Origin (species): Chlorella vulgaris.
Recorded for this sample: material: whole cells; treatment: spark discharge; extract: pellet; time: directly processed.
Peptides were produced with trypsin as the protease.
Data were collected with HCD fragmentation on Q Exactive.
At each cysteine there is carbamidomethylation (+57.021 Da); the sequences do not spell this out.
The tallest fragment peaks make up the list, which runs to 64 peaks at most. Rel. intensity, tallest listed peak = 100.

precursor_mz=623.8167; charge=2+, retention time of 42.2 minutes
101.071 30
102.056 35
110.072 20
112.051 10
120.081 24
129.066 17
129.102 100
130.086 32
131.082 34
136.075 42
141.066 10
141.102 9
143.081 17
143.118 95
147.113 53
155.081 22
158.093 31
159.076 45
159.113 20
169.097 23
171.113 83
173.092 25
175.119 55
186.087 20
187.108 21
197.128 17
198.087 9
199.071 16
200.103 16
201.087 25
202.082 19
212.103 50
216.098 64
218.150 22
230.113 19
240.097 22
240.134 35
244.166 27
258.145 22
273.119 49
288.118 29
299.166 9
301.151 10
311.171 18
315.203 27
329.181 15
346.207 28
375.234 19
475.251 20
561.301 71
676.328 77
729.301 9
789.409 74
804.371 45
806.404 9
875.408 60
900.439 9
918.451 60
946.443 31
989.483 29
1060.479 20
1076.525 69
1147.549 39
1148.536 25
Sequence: VASAELDGETVR - 99%
PTMs: none
Chemical formula: C51H87N15O21
Precursor error: -1.0 ppm
Bonds covered: 9 of 11
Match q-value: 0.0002
Protein: Dihydrolipoyl dehydrogenase (D9Q98_002561, A0A9D4YZU2)
Residues: 260-271
Protein's organism: Chlorella vulgaris
Measured neutral mass: 1245.619 Da
Stretches of unproven order: G8-E9, T10-V11
Annotated peaks: 175.119 is y1; 375.234 is y3; 561.301 is y5; 676.328 is y6; 789.409 is y7; 918.451 is y8; 989.483 is y9; 1076.525 is y10; 1147.549 is y11; 171.113 is b2; 258.145 is b3; 329.181 is b4; 158.093 is y1-NH3; 900.439 is y8-H2O; 240.134 is b3-H2O; 311.171 is b4-H2O; 143.118 is a2; 212.103 is internal ASA-H2O; 230.113 is internal ASA; 288.118 is internal SAE; 102.056 is imm. E
Further peaks fit a co-eluting peptide: VSNAADDVEGAAK, 2+, precursor 623.80. Ions: 147.113 is y1; 187.108 is b2; 218.150 is y2; 301.151 is b3; 346.207 is y4; 475.251 is y5; 804.371 is y8; 875.408 is y9; 946.443 is y10